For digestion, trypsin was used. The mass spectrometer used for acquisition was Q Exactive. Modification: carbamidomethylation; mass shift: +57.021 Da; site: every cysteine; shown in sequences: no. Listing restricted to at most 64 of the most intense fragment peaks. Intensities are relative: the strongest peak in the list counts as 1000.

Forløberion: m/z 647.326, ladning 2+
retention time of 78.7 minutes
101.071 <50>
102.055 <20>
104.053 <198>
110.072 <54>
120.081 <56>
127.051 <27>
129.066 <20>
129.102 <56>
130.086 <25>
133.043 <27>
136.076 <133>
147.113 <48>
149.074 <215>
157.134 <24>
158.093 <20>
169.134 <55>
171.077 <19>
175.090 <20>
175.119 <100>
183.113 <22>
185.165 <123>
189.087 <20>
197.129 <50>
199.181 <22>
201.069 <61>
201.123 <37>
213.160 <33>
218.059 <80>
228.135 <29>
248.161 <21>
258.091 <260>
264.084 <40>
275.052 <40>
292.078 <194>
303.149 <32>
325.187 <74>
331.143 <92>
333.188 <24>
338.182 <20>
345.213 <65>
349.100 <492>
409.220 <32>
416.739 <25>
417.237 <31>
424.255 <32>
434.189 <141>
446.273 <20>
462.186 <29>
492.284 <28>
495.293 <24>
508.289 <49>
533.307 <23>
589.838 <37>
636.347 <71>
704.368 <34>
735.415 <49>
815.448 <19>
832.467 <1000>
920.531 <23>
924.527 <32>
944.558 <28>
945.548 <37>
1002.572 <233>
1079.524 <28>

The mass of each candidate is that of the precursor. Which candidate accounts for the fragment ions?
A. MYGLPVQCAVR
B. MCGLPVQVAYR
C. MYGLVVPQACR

Option B. The b and y ion matches total 1 for A, 13 for B and 1 for C.

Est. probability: 99%
Labelled peaks: y(1) (175.119); y(2) (338.182); y(3) (409.220); y(4) (508.289); y(5) (636.347); y(6) (735.415); y(7) (832.467); y(7)^2 (416.739); y(8) (945.548); y(9) (1002.572); b(2) (292.078); b(3) (349.100); b(4) (462.186); y(1)-NH3 (158.093); y(7)-NH3 (815.448); a(2) (264.084); a(4) (434.189); PV-CO internal (169.134); PV internal (197.129); CG internal (218.059); VQ internal (228.135); PVQ internal (325.187); CGL internal (331.143); PVQV internal (424.255); PVQVA internal (495.293); Q immonium (101.071); M immonium (104.053); C(cam) immonium (133.043); Y immonium (136.076)